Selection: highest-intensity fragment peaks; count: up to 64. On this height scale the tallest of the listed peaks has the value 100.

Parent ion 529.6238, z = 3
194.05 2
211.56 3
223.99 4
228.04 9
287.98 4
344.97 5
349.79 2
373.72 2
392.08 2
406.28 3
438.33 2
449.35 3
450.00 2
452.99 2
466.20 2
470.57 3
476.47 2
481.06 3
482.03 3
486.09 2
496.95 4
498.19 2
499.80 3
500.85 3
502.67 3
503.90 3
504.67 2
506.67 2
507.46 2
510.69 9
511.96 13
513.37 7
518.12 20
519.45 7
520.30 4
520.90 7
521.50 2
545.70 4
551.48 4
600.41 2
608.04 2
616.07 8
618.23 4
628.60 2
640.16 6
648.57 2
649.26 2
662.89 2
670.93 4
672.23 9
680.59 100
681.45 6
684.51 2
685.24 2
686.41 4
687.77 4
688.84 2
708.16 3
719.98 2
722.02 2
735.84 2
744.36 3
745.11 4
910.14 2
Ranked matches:
1. VQEEIM(ox)SQIPLKR: 0.90
Chemical formula: C68H119N19O22S
Calculated monoisotopic mass: 1585.8498 Da
Precursor mass error: -0.1 ppm
Share of listed intensity explained: 38%
Cleavages seen: 3 of 12
Protein: 3-oxoacyl-[acyl-carrier-protein] reductase (fabG, A0A4P9C3S2)
Order taken from the database: V1-Q2, I5-I9, P10-R13
Fragment annotation: b2 at 228.04; y4 at 513.37; y9 2+ at 551.48; y11-NH3 2+ at 672.23; y11 2+ at 680.59

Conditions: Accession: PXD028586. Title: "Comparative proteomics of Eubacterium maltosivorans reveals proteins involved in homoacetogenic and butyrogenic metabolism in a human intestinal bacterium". The sample was sourced from Eubacterium maltosivorans. Experimental condition: material: cells; time: late exponential phase. The proteins had been digested by trypsin. Acquisition details: instrument LTQ Orbitrap, fragmentation CID. MS2 resolution: low (0.5 m/z tolerance).